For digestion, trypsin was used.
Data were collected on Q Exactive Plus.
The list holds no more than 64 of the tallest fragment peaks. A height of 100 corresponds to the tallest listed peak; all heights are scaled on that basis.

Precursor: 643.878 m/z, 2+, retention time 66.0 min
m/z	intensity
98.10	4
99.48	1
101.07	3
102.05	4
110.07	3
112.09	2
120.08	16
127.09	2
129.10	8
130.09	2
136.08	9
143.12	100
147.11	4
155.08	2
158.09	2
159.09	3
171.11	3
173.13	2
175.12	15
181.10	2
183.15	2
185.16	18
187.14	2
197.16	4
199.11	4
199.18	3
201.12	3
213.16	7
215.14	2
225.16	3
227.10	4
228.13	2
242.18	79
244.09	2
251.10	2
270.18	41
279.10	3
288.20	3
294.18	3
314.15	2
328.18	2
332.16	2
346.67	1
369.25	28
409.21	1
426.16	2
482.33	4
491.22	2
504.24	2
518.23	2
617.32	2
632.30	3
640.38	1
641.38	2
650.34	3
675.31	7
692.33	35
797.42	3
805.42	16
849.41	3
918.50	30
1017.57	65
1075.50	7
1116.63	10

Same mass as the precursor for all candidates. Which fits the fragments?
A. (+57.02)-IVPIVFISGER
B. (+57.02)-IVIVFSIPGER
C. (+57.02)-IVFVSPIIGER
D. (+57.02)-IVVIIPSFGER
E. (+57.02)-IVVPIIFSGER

Pick D, (+57.02)-IVVIIPSFGER. Matched b and y ion counts: 5 for A, 7 for B, 6 for C, 11 for D and 7 for E.

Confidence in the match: 0.85
Ion assignments:
m/z 102.05: imm. E
m/z 112.09: imm. R-NH3
m/z 120.08: imm. F
m/z 143.12: a_1
m/z 158.09: y_1-NH3
m/z 171.11: b_1
m/z 175.12: y_1
m/z 185.16: internal-VI-CO
m/z 213.16: internal-VI
m/z 242.18: a_2
m/z 270.18: b_2
m/z 314.15: internal-PSF-H2O
m/z 332.16: internal-PSF
m/z 346.67: y_6^2
m/z 369.25: b_3
m/z 482.33: b_4
m/z 491.22: y_4-NH3
m/z 675.31: y_6-NH3
m/z 692.33: y_6
m/z 805.42: y_7
m/z 918.50: y_8
m/z 1017.57: y_9
m/z 1116.63: y_10